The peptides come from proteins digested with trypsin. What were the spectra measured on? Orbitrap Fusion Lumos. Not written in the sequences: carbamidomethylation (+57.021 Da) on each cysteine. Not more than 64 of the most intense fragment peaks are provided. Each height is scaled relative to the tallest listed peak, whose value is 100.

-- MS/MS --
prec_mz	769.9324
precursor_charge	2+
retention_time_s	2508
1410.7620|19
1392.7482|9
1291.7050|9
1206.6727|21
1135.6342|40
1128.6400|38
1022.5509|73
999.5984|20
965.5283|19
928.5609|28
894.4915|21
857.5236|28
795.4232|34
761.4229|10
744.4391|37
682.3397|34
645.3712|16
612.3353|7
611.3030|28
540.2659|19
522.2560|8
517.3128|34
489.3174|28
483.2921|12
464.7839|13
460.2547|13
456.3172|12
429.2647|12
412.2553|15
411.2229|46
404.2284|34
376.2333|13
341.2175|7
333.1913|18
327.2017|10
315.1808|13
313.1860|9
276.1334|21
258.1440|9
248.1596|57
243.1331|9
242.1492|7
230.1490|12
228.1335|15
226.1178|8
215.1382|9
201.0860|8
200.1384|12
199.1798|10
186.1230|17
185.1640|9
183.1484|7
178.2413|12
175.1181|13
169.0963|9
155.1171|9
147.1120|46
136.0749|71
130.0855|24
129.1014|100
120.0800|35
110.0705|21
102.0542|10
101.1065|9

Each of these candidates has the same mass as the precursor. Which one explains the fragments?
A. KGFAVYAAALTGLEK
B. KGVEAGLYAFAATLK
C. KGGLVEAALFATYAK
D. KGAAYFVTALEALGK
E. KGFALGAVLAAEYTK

E: KGFALGAVLAAEYTK.

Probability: 99%
Peak labels:
- y1, 147.1120
- y2, 248.1596
- y3, 411.2229
- y4, 540.2659
- y5, 611.3030
- y6, 682.3397
- y7, 795.4232
- y8, 894.4915
- y9, 965.5283
- y10, 1022.5509
- y11, 1135.6342
- y12, 1206.6727
- y14, 1410.7620
- b2, 186.1230
- b3, 333.1913
- b4, 404.2284
- b5, 517.3128
- b7, 645.3712
- b8, 744.4391
- b9, 857.5236
- b9(2+), 429.2647
- b10, 928.5609
- b10(2+), 464.7839
- b11, 999.5984
- b12, 1128.6400
- b13, 1291.7050
- b14, 1392.7482
- y1-H2O, 129.1014
- y1-NH3, 130.0855
- y2-H2O, 230.1490
- y4-H2O, 522.2560
- b2-NH3, 169.0963
- b3-H2O, 315.1808
- a1, 101.1065
- a4, 376.2333
- a5, 489.3174
- p-NH3(2+), 761.4229
- int AE, 201.0860
- int GAV, 228.1335
- int ALG, 242.1492
- int GFA, 276.1334
- int ALGA, 313.1860
- int LGAV, 341.2175
- immonium E, 102.0542
- immonium F, 120.0800
- immonium Y, 136.0749